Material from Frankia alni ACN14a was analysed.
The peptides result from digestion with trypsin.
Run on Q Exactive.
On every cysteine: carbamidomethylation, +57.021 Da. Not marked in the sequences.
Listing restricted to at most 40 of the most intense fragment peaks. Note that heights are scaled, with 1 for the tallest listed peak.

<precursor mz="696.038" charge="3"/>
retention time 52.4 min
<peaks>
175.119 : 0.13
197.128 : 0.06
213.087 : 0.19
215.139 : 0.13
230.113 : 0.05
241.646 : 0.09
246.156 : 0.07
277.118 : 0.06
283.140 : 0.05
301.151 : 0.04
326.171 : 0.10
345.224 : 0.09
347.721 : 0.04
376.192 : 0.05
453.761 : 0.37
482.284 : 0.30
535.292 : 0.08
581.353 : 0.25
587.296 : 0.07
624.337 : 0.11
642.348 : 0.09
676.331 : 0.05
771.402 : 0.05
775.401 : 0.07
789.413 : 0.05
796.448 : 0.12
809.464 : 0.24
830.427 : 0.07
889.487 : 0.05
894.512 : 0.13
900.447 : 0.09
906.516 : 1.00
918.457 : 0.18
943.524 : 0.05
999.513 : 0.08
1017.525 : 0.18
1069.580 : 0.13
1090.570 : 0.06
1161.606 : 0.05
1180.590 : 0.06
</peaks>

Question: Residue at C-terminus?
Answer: That is arginine (R).

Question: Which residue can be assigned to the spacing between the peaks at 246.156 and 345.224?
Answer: The difference is 99.068, which corresponds to valine (V), residue mass 99.068.

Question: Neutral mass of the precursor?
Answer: M = (m/z − 1.00728) × 3 = 2085.092 Da.

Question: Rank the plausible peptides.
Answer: ELGDKVFEVYPDIVHVAR
Estimated confidence: secure, 99%
Other candidates: none close

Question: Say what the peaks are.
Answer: y8 906.516, y8^2 453.761, y4 482.284, y5 581.353, y7 809.464, internal PD 213.087, b8 918.457, b9 1017.525, a2 215.139, y1 175.119, y9 1069.580, b6-H2O 624.337, internal PDI 326.171, y4^2 241.646, y3 345.224, b6 642.348, b8-H2O 900.447, b9-H2O 999.513, y9^2 535.292, y2 246.156, b10 1180.590, internal FE 277.118, b7-H2O 771.402, b7 789.413, y8-NH3 889.487, y6^2 347.721, internal GDK 301.151

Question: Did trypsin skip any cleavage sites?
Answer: 1 in total, after K5.

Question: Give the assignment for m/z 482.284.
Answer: Peak at m/z 482.284, assigned y4: the last 4 residues (HVAR), charge 1+.